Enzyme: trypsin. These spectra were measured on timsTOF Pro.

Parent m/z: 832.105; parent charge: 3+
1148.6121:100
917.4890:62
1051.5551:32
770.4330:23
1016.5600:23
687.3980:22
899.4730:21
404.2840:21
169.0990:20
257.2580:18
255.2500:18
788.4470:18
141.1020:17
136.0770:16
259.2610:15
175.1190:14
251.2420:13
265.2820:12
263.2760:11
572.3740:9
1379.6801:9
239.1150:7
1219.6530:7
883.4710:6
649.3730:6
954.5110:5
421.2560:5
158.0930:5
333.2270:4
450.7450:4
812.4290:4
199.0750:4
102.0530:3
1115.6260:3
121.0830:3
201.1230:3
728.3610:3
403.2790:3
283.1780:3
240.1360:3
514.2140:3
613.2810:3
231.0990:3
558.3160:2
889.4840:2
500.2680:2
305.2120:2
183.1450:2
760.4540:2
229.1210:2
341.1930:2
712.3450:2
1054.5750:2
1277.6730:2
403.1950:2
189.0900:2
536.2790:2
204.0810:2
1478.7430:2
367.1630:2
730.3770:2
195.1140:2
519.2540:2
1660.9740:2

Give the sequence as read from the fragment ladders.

Precursor at m/z 832.105 and 3+, hence neutral mass 2493.293 Da.

y series, reading in from the C-terminus, initial value water plus a proton (19.018):
y1 175.1190: +156.1012 = R
y3 421.2560: +246.1370 = possibly F + V (order not shown)
y4 536.2790: +115.0230 = D
y5 649.3730: +113.0940 = L/I
y6 812.4290: +163.0560 = Y
y7 883.4710: +71.0420 = A
y8 954.5110: +71.0400 = A
y9 1051.5551: +97.0441 = P
y10 1148.6121: +97.0570 = P
y11 1219.6530: +71.0409 = A
y12 1379.6801: +160.0271 = C(+57.02)
y13 1478.7430: +99.0629 = V
Taking the last y ion from MH+ leaves 1015.56 = an unread stretch

b series (read from the N-terminus; start 1.007, a proton):
b1 404.2840: +403.2767 = V with the terminal +304.21
b3 572.3740: +168.0900 = possibly A + P (order not shown)
b4 687.3980: +115.0240 = D
b5 788.4470: +101.0490 = T
b6 917.4890: +129.0420 = E
b7 1016.5600: +99.0710 = V
b8 1115.6260: +99.0660 = V

Result: [+304.2071]-V[168.0900]DTEVVC[+57.0215]APPAAYLD[246.1370]R, incomplete where a mass is shown. Leu and Ile weigh the same, so both are written L.

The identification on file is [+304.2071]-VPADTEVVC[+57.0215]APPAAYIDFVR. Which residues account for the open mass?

Gap 168.0900 -> PA (168.090)
Gap 246.1370 -> FV (246.137)
Calculated mass 2493.290 Da; observed 2493.293 Da.

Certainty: near certain
Ions assigned:
| m/z | ion |
|---|---|
| 175.12 | y1 |
| 421.26 | y3 |
| 536.28 | y4 |
| 649.37 | y5 |
| 812.43 | y6 |
| 883.47 | y7 |
| 954.51 | y8 |
| 1051.56 | y9 |
| 1148.61 | y10 |
| 1219.65 | y11 |
| 1379.68 | y12 |
| 1478.74 | y13 |
| 404.28 | b1 |
| 572.37 | b3 |
| 687.40 | b4 |
| 788.45 | b5 |
| 917.49 | b6 |
| 1016.56 | b7 |
| 1115.63 | b8 |
| 158.09 | y1-NH3 |
| 519.25 | y4-NH3 |
| 770.43 | b5-H2O |
| 899.47 | b6-H2O |
| 760.45 | a5 |
| 141.10 | internal PA-CO |
| 169.10 | internal PA |
| 195.11 | internal PP |
| 231.10 | internal TE |
| 240.14 | internal PAA |
| 403.20 | internal PAAY |
| 514.21 | internal PADTE |
| 613.28 | internal PADTEV |
| 136.08 | imm. Y |
| 305.21 | tag ion |